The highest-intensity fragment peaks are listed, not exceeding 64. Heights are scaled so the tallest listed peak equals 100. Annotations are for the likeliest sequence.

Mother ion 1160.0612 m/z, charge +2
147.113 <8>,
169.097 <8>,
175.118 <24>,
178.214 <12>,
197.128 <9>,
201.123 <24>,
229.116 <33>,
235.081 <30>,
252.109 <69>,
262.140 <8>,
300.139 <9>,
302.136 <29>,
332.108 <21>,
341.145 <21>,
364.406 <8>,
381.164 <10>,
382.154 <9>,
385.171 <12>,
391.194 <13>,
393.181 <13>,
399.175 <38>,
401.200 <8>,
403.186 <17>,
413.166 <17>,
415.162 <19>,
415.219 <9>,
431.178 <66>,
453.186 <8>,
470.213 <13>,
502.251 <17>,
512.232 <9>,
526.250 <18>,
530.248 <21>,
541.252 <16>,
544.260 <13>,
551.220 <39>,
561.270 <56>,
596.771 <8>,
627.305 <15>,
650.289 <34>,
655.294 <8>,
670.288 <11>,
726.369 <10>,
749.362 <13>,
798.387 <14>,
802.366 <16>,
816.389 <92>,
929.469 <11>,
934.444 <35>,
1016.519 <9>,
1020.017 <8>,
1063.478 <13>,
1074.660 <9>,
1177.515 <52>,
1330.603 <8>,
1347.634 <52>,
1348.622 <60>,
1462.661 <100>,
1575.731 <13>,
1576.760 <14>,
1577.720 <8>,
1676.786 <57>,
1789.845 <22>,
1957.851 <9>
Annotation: 175.118: y1, 391.194: y3, 551.220: y4, 650.289: y5, 749.362: y6, 934.444: y8, 1063.478: y9, 1177.515: y10, 1347.634: y12, 1462.661: y13, 1575.731: y14, 1676.786: y15, 1789.845: y16, 229.116: b2, 431.178: b4, 530.248: b5, 1330.603: y12-NH3, 413.166: b4-H2O, 512.232: b5-H2O, 726.369: b7-H2O, 201.123: a2, 502.251: a5, 302.136: SDV internal, 332.108: ESD internal, 415.219: SDVI internal
Candidates, best first:
#1 VESDVITLDGLNENAVVC(cam)SER, firm
Mods: carbamidomethylation on C18
Chemical formula: C95H159N27O38S
Theoretical neutral mass: 2318.1060 Da
Share of listed intensity explained: 50%
Bond coverage: 15 of 20
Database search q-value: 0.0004
Neutral mass: 2318.108 Da
Order not fixed by the main ion series: V1-E2, S3-D4, G10-L11, N14-A15, S19-E20

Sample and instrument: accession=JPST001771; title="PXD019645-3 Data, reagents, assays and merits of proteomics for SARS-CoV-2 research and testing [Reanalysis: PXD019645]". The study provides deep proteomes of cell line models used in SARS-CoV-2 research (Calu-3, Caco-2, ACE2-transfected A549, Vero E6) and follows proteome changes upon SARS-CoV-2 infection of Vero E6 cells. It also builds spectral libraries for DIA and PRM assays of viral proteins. The sample: material: cells. Cleavage enzyme: trypsin. Data were collected on Orbitrap Fusion Lumos.